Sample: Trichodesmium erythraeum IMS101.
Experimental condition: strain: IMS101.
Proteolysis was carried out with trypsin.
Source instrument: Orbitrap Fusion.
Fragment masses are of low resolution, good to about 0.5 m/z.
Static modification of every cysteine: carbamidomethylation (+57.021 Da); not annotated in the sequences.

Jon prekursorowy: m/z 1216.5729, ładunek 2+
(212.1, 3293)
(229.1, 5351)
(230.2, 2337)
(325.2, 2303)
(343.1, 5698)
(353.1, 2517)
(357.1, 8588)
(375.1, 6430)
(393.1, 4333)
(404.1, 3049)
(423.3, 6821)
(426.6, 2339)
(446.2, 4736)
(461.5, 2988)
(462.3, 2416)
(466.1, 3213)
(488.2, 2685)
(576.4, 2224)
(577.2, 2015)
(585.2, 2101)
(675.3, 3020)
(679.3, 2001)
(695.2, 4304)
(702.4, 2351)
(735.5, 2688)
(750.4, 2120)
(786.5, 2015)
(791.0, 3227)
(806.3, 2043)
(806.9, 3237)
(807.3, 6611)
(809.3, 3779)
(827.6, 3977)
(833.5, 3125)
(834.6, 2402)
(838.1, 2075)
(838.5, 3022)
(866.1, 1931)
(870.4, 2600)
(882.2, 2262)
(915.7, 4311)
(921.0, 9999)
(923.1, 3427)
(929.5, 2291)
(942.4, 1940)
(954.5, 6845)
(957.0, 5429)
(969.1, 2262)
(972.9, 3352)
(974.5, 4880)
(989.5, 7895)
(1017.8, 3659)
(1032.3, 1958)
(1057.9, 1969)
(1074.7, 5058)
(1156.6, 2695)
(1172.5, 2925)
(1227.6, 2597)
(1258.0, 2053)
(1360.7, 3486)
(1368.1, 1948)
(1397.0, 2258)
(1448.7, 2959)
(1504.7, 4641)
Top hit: LDQVPGGYVGSGFSNFGSSN[Deamidated]GASVK
Conf.: more likely than not, 80%
Alternatives: n/a
Measured neutral mass: 2431.131 Da
Annotated peaks:
357.1 → b3
989.5 → y21++
954.5 → y10
807.3 → y9
229.1 → b2
404.1 → y4
461.5 → y5
929.5 → b9
576.4 → y6
750.4 → y8